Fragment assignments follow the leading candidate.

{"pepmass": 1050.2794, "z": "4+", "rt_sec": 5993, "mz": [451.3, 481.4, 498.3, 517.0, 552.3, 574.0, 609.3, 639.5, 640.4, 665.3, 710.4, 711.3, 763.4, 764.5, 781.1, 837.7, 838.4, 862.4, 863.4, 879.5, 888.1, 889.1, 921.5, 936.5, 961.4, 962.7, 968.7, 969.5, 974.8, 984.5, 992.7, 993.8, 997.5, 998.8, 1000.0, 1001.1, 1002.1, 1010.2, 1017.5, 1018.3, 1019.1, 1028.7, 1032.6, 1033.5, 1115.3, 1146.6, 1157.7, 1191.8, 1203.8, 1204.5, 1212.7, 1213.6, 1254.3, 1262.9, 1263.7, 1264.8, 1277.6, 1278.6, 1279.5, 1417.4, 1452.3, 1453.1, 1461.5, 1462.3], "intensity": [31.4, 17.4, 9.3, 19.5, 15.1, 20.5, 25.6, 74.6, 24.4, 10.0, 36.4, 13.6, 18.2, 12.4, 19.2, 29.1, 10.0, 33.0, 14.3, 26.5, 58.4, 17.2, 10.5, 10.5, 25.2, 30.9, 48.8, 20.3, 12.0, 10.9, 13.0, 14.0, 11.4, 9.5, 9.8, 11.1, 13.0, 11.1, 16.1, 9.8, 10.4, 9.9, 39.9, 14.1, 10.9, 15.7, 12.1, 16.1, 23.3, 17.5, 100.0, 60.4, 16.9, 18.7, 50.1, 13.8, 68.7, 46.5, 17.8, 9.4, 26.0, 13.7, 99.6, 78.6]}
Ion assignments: y19(2+) at 1212.7; y24(2+) at 1461.5; b9 at 1277.6; b14(2+) at 888.1; b9 isotope at 1278.6; b7 at 1032.6; y4 at 710.4; b5 at 862.4; y1 at 451.3; b24(2+) or y24-H2O(2+) at 1452.3; y3 at 609.3; b6 at 961.4; b4 at 763.4; b8 at 1146.6; y2 at 552.3; b5 isotope at 863.4; b7 isotope at 1033.5; y4 isotope at 711.3; y14(2+) or b15(2+) at 936.5; y6-NH3 at 921.5
First choice: (+304.21)-VTEEVVANMPEGLTPDLVQEAC(+57.02)ESELN(+0.98)EVTGTK(+304.21)
Match probability: 0.60
Next best: (+304.21)-VTEEVVANMPEGLTPDLVQ(+0.98)EAC(+57.02)ESELNEVTGTK(+304.21) 0.10
Too few site-determining ions to place the modification firmly.

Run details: The sample was sourced from Homo sapiens. Conditions of this sample: material: retina (macular punch inferior to fovea); mixed in multiplex: post-mortem interval 12 h and 18 h, 7 donors; fraction: high pH fraction 21% acetonitrile. Cleaved with trypsin. Instrument: Orbitrap Eclipse; fragmentation: CID. Fragments were measured at unit resolution, so match them within 0.5 m/z.